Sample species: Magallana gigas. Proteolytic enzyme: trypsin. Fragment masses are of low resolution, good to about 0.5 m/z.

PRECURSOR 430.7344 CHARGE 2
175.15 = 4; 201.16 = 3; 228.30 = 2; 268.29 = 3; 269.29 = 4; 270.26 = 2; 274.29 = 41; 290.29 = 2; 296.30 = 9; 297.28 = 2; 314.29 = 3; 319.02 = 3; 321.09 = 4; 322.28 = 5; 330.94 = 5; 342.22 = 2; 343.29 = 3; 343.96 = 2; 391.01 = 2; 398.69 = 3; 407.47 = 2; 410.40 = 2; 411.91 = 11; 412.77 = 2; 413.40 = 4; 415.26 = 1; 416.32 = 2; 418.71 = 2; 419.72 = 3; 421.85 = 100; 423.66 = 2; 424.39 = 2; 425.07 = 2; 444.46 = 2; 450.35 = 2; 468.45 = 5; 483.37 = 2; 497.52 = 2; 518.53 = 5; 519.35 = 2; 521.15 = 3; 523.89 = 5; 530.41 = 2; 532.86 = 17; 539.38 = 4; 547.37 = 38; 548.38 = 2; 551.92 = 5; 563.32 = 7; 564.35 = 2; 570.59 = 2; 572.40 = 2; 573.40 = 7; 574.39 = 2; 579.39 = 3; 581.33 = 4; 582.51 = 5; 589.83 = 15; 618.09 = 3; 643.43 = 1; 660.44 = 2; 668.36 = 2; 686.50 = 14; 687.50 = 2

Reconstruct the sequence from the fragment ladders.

Precursor m/z = 430.7344, charge = 2+, neutral mass = 859.454 Da.

y series | from C-terminus | start H2O + H+ (19.018):
y1 175.15: +156.13 = R
y2 322.28: +147.13 = F
y3 450.35: +128.07 = K/Q
y4 547.37: +97.02 = P
y5 660.44: +113.07 = L/I
MH+ exceeds the last y ion by 200.02, corresponding to perhaps A + E, or L/I + S, or T + V (order unknown)

Stepping through the b ions from the N-terminus, beginning from a proton (1.007):
b2 201.16: +200.15 = perhaps A + E, or L/I + S, or T + V (order unknown)
b3 314.29: +113.13 = L/I
b5 539.38: +225.09 = perhaps K/Q + P (order unknown)
b6 686.50: +147.12 = F
Gap between the last b ion and the whole peptide (MH+, less water): 155.95 = R

Putting the steps together: {200.15}LP(K/Q)FR. This is not a full sequence. Any L could be I.

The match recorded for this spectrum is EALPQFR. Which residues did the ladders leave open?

EA weighs 200.080, for the gap of 200.15.
Whole peptide: calculated 859.455 Da, measured 859.454.

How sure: very likely
Matched peaks:
m/z 175.15: y1
m/z 322.28: y2
m/z 450.35: y3
m/z 547.37: y4
m/z 274.29: y4^2+
m/z 660.44: y5
m/z 201.16: b2
m/z 314.29: b3
m/z 539.38: b5
m/z 686.50: b6
m/z 296.30: b3-H2O
m/z 421.85: parent-H2O^2+
m/z 548.38: y4 13C
m/z 687.50: b6 13C